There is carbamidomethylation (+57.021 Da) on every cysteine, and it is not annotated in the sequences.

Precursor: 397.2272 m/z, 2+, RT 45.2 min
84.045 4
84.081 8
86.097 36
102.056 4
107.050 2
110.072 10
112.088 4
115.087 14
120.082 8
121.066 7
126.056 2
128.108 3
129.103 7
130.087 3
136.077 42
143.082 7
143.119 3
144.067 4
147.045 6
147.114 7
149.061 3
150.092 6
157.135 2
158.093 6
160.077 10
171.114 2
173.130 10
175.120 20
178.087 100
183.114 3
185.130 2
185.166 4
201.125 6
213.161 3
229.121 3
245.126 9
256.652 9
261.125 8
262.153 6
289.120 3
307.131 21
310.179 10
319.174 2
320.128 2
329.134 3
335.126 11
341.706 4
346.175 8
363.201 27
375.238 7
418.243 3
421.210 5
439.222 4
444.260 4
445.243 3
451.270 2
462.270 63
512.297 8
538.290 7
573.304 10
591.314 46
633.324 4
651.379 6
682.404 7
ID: AALVEYK
Probability: 99%
Alternatives: n/a
Calculated mass: 792.4382 Da; Mass error: +2.1 ppm; Intensity explained: 25%; Cleavages seen: 5 of 6; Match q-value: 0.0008
Peak labels:
136.08	imm Y
86.10	imm L/I
115.09	a2
310.18	y2
84.08	imm K-NH3
143.08	b2
147.11	y1
129.10	y1-H2O
538.29	y4
651.38	y5
421.21	y3-H2O
439.22	y3
102.06	imm E
84.05	imm E-H2O
130.09	y1-NH3

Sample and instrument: Source organism: Bombyx mori. Recorded for this sample: material: whole animal; time: egg, freshly laid (white); stage: egg. The digestion used trypsin. Measured on Orbitrap Exploris 480 (HCD).